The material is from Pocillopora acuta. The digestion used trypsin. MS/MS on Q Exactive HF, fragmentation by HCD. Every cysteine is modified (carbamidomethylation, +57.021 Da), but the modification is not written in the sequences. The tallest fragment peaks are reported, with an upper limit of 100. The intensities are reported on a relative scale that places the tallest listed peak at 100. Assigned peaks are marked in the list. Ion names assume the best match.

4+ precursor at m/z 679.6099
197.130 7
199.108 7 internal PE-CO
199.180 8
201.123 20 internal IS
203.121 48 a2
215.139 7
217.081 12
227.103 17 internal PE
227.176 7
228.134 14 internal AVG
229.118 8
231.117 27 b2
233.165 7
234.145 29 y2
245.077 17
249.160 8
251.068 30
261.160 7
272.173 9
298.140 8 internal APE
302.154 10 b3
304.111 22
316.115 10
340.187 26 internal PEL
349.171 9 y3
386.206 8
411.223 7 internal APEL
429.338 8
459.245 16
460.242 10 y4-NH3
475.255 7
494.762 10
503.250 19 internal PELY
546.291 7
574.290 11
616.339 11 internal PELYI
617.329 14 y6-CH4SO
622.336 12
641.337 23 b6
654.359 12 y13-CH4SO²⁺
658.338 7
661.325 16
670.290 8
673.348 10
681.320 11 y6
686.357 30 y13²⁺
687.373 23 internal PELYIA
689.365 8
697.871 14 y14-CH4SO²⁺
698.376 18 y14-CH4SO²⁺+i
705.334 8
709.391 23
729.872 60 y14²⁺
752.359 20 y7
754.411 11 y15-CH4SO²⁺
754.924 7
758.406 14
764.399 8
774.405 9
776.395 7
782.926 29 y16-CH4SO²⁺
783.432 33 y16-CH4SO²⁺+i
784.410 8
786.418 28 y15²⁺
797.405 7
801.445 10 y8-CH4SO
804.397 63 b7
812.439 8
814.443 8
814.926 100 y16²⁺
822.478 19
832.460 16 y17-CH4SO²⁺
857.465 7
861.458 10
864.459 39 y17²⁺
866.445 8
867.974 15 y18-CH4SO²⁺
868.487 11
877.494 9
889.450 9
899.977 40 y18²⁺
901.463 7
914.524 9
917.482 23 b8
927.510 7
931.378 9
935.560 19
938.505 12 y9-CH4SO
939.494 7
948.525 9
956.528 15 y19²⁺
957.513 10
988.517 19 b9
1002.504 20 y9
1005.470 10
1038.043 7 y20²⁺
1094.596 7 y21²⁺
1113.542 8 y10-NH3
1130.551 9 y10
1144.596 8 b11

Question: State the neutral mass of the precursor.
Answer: Using (m/z − 1.00728) × 4, the mass is 2714.410 Da.

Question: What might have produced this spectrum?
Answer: MVAPELYIAVGISGAIQHLAGM[Oxidation]KDSK [0.99]

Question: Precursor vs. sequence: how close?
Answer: Computed m/z 679.6107, giving -1.1 ppm error.

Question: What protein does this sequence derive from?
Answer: Electron transfer flavoprotein subunit alpha (pdam_00013937, A0A3M6U8Q7, Pocillopora damicornis), residues 277 to 302; number of other genes with the same peptide: 1.

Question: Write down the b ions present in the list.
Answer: b2, b3, b6, b7, b8, b9 and b11.

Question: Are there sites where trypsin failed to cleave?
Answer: 1, after K23.